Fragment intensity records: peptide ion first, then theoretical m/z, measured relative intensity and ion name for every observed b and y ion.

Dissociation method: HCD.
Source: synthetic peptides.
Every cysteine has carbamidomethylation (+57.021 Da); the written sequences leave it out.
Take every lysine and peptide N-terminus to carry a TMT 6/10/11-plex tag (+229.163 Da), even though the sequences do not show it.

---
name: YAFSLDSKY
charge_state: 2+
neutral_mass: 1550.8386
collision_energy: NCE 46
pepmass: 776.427
peak_mz: [182.081, 393.234, 464.271, 539.339, 611.339, 626.371, 698.371, 741.398, 811.455, 926.482, 941.514, 1088.583]
I: [6, 100, 78, 14, 40, 34, 28, 10, 7, 31, 10, 7]
label: ["y1", "b1", "b2", "y2", "b3", "y3", "b4", "y4", "b5", "b6", "y6", "y7"]

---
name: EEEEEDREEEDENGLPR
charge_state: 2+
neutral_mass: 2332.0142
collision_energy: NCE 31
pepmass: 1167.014
peak_mz: [175.119, 272.172, 442.277, 556.320, 617.298, 672.313, 685.363, 729.826, 746.341, 800.390, 875.383, 923.390, 929.432, 987.912, 990.410, 1079.958, 1146.511, 1343.619, 1404.596, 1648.666]
I: [10, 18, 29, 36, 9, 19, 100, 10, 15, 22, 16, 23, 15, 34, 91, 8, 17, 52, 11, 47]
label: ["y1", "y2", "y4", "y5", "b3", "y11^2", "y6", "y12^2", "b4", "y7", "b5", "y15^2", "y8", "y16^2", "b6", "b16^2", "b7", "y11", "b9", "b11"]

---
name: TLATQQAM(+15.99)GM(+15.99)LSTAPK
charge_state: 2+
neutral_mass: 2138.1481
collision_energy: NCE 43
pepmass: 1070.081
peak_mz: [331.218, 376.276, 444.302, 473.328, 515.339, 544.366, 616.387, 645.413, 732.445, 744.445, 845.529, 872.504, 943.541]
I: [34, 19, 30, 100, 32, 21, 18, 10, 8, 18, 5, 20, 11]
label: ["b1", "y1", "b2", "y2", "b3", "y3", "b4", "y4", "y5", "b5", "y6", "b6", "b7"]

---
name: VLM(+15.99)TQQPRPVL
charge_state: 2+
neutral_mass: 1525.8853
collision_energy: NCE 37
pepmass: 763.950
peak_mz: [231.170, 328.223, 329.239, 442.323, 484.324, 581.377, 589.358, 599.834, 600.342, 690.406, 698.403, 709.436, 818.464, 837.494, 938.542, 946.523, 1085.577, 1198.661, 1199.677]
I: [8, 27, 100, 49, 3, 35, 8, 1, 8, 5, 3, 11, 8, 46, 26, 29, 3, 5, 3]
label: ["y2", "y3", "b1", "b2", "y4", "y5", "b3", "y10^2", "b8^2", "b4", "b10^2", "y6", "b5", "y7", "y8", "b6", "y9", "y10", "b8"]